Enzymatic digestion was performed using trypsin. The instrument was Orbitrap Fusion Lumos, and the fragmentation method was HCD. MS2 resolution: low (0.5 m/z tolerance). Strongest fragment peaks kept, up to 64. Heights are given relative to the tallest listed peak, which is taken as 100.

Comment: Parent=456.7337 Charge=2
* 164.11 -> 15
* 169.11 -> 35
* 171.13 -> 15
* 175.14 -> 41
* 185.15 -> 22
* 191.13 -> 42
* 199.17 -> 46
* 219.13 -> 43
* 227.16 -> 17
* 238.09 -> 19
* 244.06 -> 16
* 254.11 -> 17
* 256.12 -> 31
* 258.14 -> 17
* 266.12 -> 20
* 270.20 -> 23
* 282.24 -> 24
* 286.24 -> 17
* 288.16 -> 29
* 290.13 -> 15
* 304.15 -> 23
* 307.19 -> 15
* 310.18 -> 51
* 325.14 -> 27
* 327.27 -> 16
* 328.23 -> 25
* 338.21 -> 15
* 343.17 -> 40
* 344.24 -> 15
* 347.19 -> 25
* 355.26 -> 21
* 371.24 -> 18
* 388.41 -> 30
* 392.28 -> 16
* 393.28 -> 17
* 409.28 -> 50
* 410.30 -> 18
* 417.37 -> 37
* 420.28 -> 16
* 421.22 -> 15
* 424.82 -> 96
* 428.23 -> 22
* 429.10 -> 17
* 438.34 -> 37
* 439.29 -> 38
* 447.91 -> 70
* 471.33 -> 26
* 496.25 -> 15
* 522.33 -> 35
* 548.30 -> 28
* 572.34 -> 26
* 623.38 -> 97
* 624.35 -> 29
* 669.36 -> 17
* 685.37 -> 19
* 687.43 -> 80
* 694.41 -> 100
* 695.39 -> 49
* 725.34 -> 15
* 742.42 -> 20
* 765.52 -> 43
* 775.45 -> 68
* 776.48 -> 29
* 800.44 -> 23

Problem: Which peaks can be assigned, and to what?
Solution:
- 175.14: y1
- 338.21: y2
- 409.28: y3
- 522.33: y4
- 623.38: y5
- 694.41: y6
- 765.52: y7
- 219.13: b2
- 290.13: b3
- 191.13: a2
- 447.91: precursor-18^2+
- 410.30: y3 isotope
- 624.35: y5 isotope
- 695.39: y6 isotope

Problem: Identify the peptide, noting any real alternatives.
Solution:
1. M[Oxidation]AATLAYR 0.99

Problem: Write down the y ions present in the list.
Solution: y1, y2, y3, y4, y5, y6 and y7.